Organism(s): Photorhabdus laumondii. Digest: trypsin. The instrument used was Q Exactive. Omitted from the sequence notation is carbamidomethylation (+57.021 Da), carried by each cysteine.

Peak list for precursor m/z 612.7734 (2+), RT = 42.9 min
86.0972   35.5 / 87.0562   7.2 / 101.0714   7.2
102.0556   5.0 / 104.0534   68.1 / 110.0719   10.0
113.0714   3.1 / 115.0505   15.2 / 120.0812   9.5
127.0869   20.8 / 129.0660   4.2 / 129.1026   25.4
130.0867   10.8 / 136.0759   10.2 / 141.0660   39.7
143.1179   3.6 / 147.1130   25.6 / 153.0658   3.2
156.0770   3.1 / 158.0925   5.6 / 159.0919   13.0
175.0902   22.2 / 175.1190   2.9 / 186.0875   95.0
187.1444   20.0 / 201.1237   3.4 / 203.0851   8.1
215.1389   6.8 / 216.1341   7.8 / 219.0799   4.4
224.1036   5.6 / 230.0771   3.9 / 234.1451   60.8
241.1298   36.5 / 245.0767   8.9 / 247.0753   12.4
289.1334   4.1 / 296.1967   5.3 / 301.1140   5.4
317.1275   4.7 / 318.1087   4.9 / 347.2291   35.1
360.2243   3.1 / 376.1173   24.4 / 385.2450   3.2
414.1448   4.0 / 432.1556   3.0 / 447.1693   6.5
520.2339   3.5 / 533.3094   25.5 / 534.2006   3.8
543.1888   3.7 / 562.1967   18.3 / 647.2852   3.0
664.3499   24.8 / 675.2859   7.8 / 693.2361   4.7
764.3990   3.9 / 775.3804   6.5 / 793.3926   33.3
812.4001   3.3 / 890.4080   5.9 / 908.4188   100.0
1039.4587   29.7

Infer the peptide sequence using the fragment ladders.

The 2+ precursor ion, m/z 612.7734, has neutral mass 1223.532 Da.

y ladder, read from the C-terminal end, beginning with water plus a proton (19.018):
y1 147.1130: +128.0952 = K
y2 234.1451: +87.0321 = S
y3 347.2291: +113.0840 = L/I
y4 533.3094: +186.0803 = W
y5 664.3499: +131.0405 = M
y6 793.3926: +129.0427 = E
y7 908.4188: +115.0262 = D
y8 1039.4587: +131.0399 = M
From the final y ion to the full peptide (MH+): 185.08 = a gap that may be A + N, or G + Q (this step gives no order)

The b-ion series, read from the N-terminus, with a start of 1.007 (one proton):
b? 115.0505: +114.0432 = a gap consistent with N, or G + G
b? 186.0875: +71.0370 = A
b? 317.1275: +131.0400 = M
b? 432.1556: +115.0281 = D

Together the steps give <114.0432>AMDEMWLSK, with each open stretch written as its mass. I and L are not distinguished.

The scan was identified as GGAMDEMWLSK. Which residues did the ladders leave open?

114.0432 Da is GG, whose residues add up to 114.043.
Peptide mass: 1223.531 Da (calculated).

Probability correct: 0.99
Ion assignments:
86.0972  immonium L/I
87.0562  a2
101.0714  internal GA-CO
102.0556  immonium E
104.0534  immonium M
115.0505  b2
129.0660  internal GA
129.1026  y1-H2O
130.0867  y1-NH3
147.1130  y1
158.0925  a3
159.0919  immonium W
175.0902  internal AM-CO
186.0875  b3
201.1237  internal LS
203.0851  internal AM
216.1341  y2-H2O
219.0799  internal MD-CO
234.1451  y2
245.0767  internal DE
247.0753  internal MD
289.1334  a4
317.1275  b4
318.1087  internal AMD
347.2291  y3
376.1173  internal MDE
414.1448  b5-H2O
432.1556  b5
447.1693  internal EMW
520.2339  y8^2
533.3094  y4
543.1888  b6-H2O
562.1967  internal DEMW
664.3499  y5
775.3804  y6-H2O
793.3926  y6
890.4080  y7-H2O
908.4188  y7
1039.4587  y8